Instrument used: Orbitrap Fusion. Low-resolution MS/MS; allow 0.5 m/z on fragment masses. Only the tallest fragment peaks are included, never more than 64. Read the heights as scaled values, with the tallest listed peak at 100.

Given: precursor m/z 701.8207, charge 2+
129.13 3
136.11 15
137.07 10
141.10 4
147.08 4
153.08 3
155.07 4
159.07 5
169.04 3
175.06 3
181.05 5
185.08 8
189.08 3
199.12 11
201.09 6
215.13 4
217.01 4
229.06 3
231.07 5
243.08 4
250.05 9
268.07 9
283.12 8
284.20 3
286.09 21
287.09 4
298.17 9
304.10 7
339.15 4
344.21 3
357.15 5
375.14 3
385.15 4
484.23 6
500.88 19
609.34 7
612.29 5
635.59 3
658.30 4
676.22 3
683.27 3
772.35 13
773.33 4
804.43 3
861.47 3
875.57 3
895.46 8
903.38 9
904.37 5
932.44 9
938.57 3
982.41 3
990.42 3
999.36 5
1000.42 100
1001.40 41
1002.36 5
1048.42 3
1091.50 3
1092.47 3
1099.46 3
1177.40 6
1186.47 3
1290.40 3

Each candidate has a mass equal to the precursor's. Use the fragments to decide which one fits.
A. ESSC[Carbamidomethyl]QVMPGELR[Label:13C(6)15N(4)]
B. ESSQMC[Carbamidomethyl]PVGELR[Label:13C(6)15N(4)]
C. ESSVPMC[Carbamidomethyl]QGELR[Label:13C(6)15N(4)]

C, sequence ESSVPMC[Carbamidomethyl]QGELR[Label:13C(6)15N(4)]. For the b and y ions, the match counts are 8 for A, 7 for B and 12 for C.

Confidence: secure
Assignments:
y8 1000.42
y8 iso1 1001.40
b3-18 286.09
y8^2 500.88
y6 772.35
b2-18 199.12
y7 903.38
y2 298.17
y1 185.08
b3 304.10
y4 484.23
y5 612.29
y7 iso1 904.37
b4-18 385.15
b2 217.01
a4 375.14
y10 1186.47
y8-18 982.41
y9 1099.46
a2 189.08